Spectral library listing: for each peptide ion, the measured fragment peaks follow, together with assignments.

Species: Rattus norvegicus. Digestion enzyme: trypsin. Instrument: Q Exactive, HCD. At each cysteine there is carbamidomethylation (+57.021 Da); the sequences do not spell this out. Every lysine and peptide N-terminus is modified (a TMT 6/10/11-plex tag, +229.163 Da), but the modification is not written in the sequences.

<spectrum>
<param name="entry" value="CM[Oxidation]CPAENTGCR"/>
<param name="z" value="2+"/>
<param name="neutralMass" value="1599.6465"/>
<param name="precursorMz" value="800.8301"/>
<masses>112.0871 133.0430 158.0921 173.1494 175.1188 175.1563 186.1530 218.0591 230.1699 273.2119 298.1401 318.1226 331.1632 362.2054 375.1441 390.2002 392.1712 473.2379 476.1925 493.2186 534.3442 537.2360 548.2152 590.2342 605.2731 607.2609 633.2675 697.2645 710.3182 714.3203 717.2984 723.3264 726.3040 746.8179 759.8258 760.3168 768.0685 768.4036 768.7435 768.8304 769.0618 773.3624 793.3170 807.3410 865.3573 885.4313 887.3716 902.3948 904.3931 930.3989 1044.4431 1064.4235 1073.5310 1121.4476 1147.4606 1291.5354 1307.4904 1362.5187 1364.5134 1378.5308 1379.5273 1381.5374 1382.5354 1446.5317</masses>
<heights>1.8 2.3 2.3 2.9 6.8 1.4 1.2 1.7 15.2 1.9 1.4 3.1 4.0 6.7 2.6 9.4 2.3 3.1 2.0 2.1 3.2 1.3 3.7 2.4 3.7 7.4 7.5 2.3 7.6 1.5 5.2 3.8 17.3 3.1 2.7 3.1 2.4 2.6 3.7 100.0 1.5 1.3 4.3 1.2 1.1 1.2 1.5 2.8 14.4 6.8 3.3 5.7 1.3 3.5 8.4 1.4 4.9 1.9 2.0 1.7 8.4 13.4 16.4 1.3</heights>
<ann>"immonium R-NH3" "immonium C(cam)" "y1-NH3" "" "y1" "" "" "" "tag ion" "" "PAE internal" "y2-NH3" "" "a1" "y3-NH3" "b1" "y3" "b2-CH4SO" "y4-NH3" "y4" "" "b2" "" "y5-NH3" "" "y5" "b3-CH4SO" "b3" "" "" "" "" "" "" "" "" "" "" "" "precursor-CH4SO^2" "" "" "" "y7" "b5" "" "y8-NH3" "" "y8" "b6-CH4SO" "b7-CH4SO" "y9" "" "" "y10-CH4SO" "" "" "" "" "" "" "" "" ""</ann>
</spectrum>
Certainty: high, 99%

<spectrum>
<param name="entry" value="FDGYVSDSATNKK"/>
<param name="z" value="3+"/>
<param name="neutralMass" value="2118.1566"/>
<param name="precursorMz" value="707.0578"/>
<masses>120.0806 136.0753 155.1259 173.1491 178.2289 186.1524 230.1698 302.1369 339.9105 349.2429 349.9780 359.5813 376.2747 377.2379 394.2633 409.0275 421.3835 424.2914 474.8140 489.3622 492.2649 510.3343 518.5107 530.2380 549.2844 553.8491 579.4129 643.0492 643.4352 654.8776 674.3900 674.8921 684.3547 701.3883 704.4115 712.3478 733.5281 794.5041 811.4173 814.4523 847.5779 858.9595 871.9743 872.9583 881.9582 945.5064 948.6220 951.5738 952.5750 967.5081 968.0208 974.0174 982.5298 983.0239 983.5251 1013.4731 1106.6841 1154.6364 1253.6992 1284.7805 1308.7537 1370.7828 1473.7832 1810.9291</masses>
<heights>3.7 3.6 8.7 13.5 100.0 14.6 98.2 2.3 2.5 4.9 2.5 2.6 20.0 13.1 2.8 2.6 2.7 3.2 5.4 2.6 37.4 2.5 2.5 2.9 18.8 29.3 3.2 4.3 4.9 3.9 3.1 11.3 12.8 3.5 3.6 25.9 4.3 5.0 17.6 11.7 3.0 3.1 4.0 2.8 8.2 8.8 10.1 12.0 17.7 3.1 4.3 14.8 24.0 55.3 78.5 25.2 3.7 3.9 4.1 3.0 12.5 2.9 11.1 10.0</heights>
<ann>"immonium F" "immonium Y" "" "" "" "" "tag ion" "" "" "a1" "" "" "y1" "b1" "" "" "" "y3^2" "y4^2" "" "b2" "y5^2" "" "" "b3" "y6^2" "" "" "" "y8^2" "" "" "a4" "precursor-NH3^3" "y9^2" "b4" "y2" "" "b5" "y11^2" "y3" "" "y12^2" "" "" "" "y4" "" "" "" "" "" "" "" "" "b7" "y6" "" "" "" "y8" "" "" ""</ann>
</spectrum>
Certainty: high, 99%

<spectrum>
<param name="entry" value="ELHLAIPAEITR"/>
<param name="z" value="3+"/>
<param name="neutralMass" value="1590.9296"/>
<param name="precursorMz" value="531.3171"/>
<masses>110.0713 141.1020 158.0922 169.0972 175.1189 178.2293 185.1283 230.1688 259.1401 276.1663 290.6824 291.1835 298.1392 304.6794 305.1810 331.2183 343.6946 347.7254 359.2126 361.7229 383.2264 389.2502 394.2355 397.2415 402.2547 411.2232 430.2490 432.2278 444.3013 458.2796 471.2947 472.2959 487.2706 494.2589 503.3015 518.2918 581.3588 589.3291 608.3499 609.3548 668.3722 669.3549 675.4011 686.3820 722.4396 793.4762 799.4662 870.5029 906.5589 907.5455 977.4827 983.5844</masses>
<heights>24.9 6.1 1.6 6.0 11.9 20.7 1.4 5.1 4.1 1.6 1.4 41.8 16.6 4.5 94.0 1.2 7.9 10.3 13.8 37.8 2.9 10.6 1.2 24.6 1.0 8.2 4.8 2.8 3.7 1.5 1.2 45.3 1.0 1.4 5.0 11.3 9.9 19.7 3.8 70.1 1.5 6.3 1.3 100.0 14.1 15.2 13.3 21.0 1.5 1.3 1.0 5.3</heights>
<ann>"immonium H" "PA-CO internal" "y1-NH3" "PA internal" "y1" "" "LA internal" "tag ion" "y2-NH3" "y2" "" "" "PAE internal" "" "b3^2" "a1" "y6^2" "" "b1" "b4^2" "" "y3" "" "b5^2" "" "IPAE internal" "" "" "a2" "" "" "b2" "" "" "" "y4" "a3" "y5" "" "b3" "y6-H2O" "y6-NH3" "" "y6" "b4" "b5" "y7" "y8" "b6" "" "" "y9"</ann>
</spectrum>
Certainty: high, 99%